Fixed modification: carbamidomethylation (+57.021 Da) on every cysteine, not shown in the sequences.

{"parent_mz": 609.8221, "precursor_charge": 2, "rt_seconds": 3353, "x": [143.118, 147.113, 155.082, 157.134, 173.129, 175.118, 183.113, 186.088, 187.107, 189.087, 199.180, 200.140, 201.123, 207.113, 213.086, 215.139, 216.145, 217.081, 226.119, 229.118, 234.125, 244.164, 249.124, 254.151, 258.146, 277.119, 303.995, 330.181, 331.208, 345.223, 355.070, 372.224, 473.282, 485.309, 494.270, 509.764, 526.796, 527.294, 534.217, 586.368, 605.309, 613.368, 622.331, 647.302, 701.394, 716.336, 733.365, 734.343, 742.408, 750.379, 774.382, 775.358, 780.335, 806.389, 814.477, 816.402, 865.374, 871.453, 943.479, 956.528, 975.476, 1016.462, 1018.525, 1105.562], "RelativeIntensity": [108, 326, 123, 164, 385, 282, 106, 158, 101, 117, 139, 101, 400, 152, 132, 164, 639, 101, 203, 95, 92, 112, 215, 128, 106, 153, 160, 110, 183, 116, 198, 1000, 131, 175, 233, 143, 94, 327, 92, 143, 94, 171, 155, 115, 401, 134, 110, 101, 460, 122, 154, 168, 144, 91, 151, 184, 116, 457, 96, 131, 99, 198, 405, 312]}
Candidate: LSFEEQLPQK
Match confidence: high, 99%
Modifications: none
Chemical formula: C55H87N13O18
Calculated mass: 1217.6292 Da
Precursor mass error: +0.4 ppm
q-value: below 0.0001
Precursor neutral mass: 1217.630 Da
Order taken from the database: P8-Q9
Labelled peaks:
* 147.113 = y1
* 173.129 = a2
* 183.113 = b2-H2O
* 201.123 = b2
* 258.146 = y2-NH3
* 330.181 = b3-H2O
* 372.224 = y3
* 485.309 = y4
* 509.764 = y8++
* 534.217 = internal FEEQ
* 613.368 = y5
* 734.343 = b6
* 742.408 = y6
* 871.453 = y7
* 1018.525 = y8
* 1105.562 = y9

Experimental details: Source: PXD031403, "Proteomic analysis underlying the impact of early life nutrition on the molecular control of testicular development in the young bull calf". Material from Bos taurus was analysed. Sample details: material: testes parenchyma. Protease used: trypsin. Data were collected with HCD fragmentation on Q Exactive.